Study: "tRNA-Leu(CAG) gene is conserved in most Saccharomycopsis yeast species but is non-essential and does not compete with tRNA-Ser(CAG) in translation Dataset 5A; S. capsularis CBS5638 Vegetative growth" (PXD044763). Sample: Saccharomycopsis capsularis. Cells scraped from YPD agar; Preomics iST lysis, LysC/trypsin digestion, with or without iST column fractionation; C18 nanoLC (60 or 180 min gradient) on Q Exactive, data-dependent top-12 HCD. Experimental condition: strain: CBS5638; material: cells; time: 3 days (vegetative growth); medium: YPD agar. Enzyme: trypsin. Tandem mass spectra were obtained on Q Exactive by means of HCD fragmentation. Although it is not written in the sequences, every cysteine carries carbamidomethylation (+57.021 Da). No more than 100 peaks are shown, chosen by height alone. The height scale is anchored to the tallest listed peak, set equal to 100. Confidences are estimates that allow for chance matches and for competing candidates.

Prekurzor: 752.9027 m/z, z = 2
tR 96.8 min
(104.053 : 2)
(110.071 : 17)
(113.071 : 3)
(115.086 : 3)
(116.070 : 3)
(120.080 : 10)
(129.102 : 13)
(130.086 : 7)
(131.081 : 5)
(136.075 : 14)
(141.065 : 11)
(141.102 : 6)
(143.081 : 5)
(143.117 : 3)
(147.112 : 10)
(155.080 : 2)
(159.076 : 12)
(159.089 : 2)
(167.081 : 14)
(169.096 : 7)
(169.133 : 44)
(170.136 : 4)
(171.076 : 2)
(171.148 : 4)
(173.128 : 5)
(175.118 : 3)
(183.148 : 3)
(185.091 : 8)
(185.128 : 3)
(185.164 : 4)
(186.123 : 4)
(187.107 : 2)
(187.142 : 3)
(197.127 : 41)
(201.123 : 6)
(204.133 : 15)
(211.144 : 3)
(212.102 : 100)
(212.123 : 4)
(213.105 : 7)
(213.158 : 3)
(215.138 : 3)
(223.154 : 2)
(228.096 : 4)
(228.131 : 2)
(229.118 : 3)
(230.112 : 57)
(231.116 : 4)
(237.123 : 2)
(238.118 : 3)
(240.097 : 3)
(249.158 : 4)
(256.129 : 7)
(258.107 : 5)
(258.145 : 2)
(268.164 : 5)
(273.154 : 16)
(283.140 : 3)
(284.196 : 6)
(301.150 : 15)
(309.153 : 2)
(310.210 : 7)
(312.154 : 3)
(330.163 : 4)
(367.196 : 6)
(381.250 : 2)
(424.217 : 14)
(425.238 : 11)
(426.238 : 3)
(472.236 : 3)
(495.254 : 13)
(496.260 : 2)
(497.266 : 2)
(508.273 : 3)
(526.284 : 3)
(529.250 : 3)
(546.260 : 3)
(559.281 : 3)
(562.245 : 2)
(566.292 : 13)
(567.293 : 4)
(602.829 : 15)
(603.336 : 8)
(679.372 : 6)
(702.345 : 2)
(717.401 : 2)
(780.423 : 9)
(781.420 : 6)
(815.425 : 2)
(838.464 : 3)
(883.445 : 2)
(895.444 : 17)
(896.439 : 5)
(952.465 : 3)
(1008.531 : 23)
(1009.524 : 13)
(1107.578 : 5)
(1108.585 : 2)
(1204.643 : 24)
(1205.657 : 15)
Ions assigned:
| m/z | ion |
|---|---|
| 147.112 | y1 +K |
| 204.133 | y2 +G |
| 367.196 | y3 +Y |
| 424.217 | y4 +G |
| 495.254 | y5 +A |
| 566.292 | y6 +A |
| 679.372 | y7 +L |
| 780.423 | y8 +T |
| 895.444 | y9 +D |
| 1008.531 | y10 +I |
| 1204.643 | y12 +PV |
| 602.829 | y12++ |
| 159.076 | b2 +AS |
| 230.112 | b3 +A |
| 301.150 | b4 +A |
| 497.266 | b6 +PV |
| 129.102 | y1-H2O |
| 130.086 | y1-NH3 |
| 186.123 | y2-H2O |
| 187.107 | y2-NH3 |
| 141.065 | b2-H2O |
| 212.102 | b3-H2O |
| 283.140 | b4-H2O |
| 131.081 | a2 |
| 273.154 | a4 |
| 115.086 | int(AA-CO) |
| 141.102 | int(AP-CO) |
| 143.081 | int(AA) |
| 169.096 | int(AP) |
| 169.133 | int(PV-CO) |
| 185.128 | int(LA) |
| 185.164 | int(VI-CO) |
| 187.142 | int(TL-CO) |
| 197.127 | int(PV) |
| 201.123 | int(ID-CO) |
| 213.158 | int(VI) |
| 215.138 | int(TL) |
| 229.118 | int(ID) |
| 268.164 | int(APV) |
| 310.210 | int(PVI) |
| 312.154 | int(IDT-H2O) |
| 330.163 | int(IDT) |
| 381.250 | int(APVI) |
| 425.238 | int(PVID) |
| 526.284 | int(PVIDT) |
| 136.075 | imm(Y) |
| 170.136 | int(PV-CO) 13C |
| 213.105 | b3-H2O 13C |
| 231.116 | b3 13C |
| 426.238 | int(PVID) 13C |
| 496.260 | y5 13C |
| 567.293 | y6 13C |
| 603.336 | y12++ 13C |
| 781.420 | y8 13C |
| 1205.657 | y12 13C |
Best hit: ASAAPVIDTLAAGYGK (99%)
Mods: none
Chemical formula: C67H109N17O22
Share of listed intensity explained: 77%
Bond coverage: 13 of 15
Protein match: 60S ribosomal protein L28 (DASC09_047470, A0AAV5QRA4)
Residues: 96-111
Neutral mass: 1503.791 Da
Specificity: one end was not made by the enzyme
Residues the ladder does not order: A1-S2, P5-V6